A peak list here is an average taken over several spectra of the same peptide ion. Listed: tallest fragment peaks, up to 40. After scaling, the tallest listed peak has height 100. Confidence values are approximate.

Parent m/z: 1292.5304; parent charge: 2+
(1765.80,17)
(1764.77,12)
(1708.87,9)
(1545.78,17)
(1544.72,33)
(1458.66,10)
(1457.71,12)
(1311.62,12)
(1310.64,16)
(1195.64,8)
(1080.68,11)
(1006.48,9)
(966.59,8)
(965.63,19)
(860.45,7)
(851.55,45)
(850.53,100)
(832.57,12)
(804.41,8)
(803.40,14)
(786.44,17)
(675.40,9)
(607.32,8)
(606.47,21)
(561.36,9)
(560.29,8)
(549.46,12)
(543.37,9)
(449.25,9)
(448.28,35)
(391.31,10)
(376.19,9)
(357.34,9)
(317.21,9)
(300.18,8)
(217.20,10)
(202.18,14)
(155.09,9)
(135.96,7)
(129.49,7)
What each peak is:
y8	850.53
y8 isotope	851.55
y4	448.28
y14	1544.72
y6	606.47
y9	965.63
y14 isotope	1545.78
y12	1310.64
b7-NH3	803.40
b2	202.18
y8-H2O	832.57
y13	1457.71
y5	549.46
y12 isotope	1311.62
y16	1764.77
y10	1080.68
y13 isotope	1458.66
y3	391.31
b5-NH3	561.36
b3	317.21
b6-NH3	675.40
y4 isotope	449.25
b7-NH3 isotope	804.41
y6 isotope	607.32
y11	1195.64
y9 isotope	966.59
b3-NH3	300.18
b5-H2O	560.29
b8-NH3	860.45
Proposed peptide: NSDFNNQGYSFDDDDPFGTGPFK (confidence 99%)
PTMs: none; Chemical formula: C114H150N28O42; Monoisotopic mass: 2583.0462 Da; Intensity explained: 82%; Stretches of unproven order: N1-S2, F4-Q7, G8-Y9, P16-F17, P21-K23

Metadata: Taxonomy: Zea mays. The experiment used HCD for fragmentation. MS2 resolution: low (0.5 m/z tolerance).